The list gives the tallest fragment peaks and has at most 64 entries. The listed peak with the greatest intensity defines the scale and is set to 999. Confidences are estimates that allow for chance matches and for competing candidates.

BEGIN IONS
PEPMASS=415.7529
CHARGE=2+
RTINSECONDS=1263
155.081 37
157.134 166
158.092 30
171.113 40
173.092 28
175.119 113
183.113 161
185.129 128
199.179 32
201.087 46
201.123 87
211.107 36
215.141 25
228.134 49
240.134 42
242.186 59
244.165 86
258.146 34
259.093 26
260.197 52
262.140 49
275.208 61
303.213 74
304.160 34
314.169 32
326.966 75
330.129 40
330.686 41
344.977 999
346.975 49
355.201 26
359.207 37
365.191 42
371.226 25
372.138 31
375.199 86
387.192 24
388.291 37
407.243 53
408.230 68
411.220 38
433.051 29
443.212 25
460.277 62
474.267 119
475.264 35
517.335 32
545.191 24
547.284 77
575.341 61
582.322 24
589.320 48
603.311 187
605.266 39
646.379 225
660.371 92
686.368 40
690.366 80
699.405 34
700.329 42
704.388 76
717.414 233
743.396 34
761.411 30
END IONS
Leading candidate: ALEELKK (very weak); alternatively AIEEIKK (very weak); alternatively LAEELKK (very weak)
What each peak is (first sequence): 275.208 (y(2)) | 388.291 (y(3)) | 517.335 (y(4)) | 646.379 (y(5)) | 185.129 (b(2)) | 314.169 (b(3)) | 443.212 (b(4)) | 371.226 (y(6)-H2O(2+)) | 157.134 (a(2)) | 407.243 (p-NH3(2+))

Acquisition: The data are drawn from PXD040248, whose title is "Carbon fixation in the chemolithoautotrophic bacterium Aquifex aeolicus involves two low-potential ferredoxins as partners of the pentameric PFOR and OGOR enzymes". Taxonomy: Aquifex aeolicus. Experimental condition: strain: VF5; material: cells; medium: SME mineral medium with thiosulfate under H2/CO2; time: late exponential phase; extract: total protein extract (5% SDS), S-Trap digestion. Cleavage enzyme: trypsin. Precursors were fragmented using HCD; instrument: Q Exactive.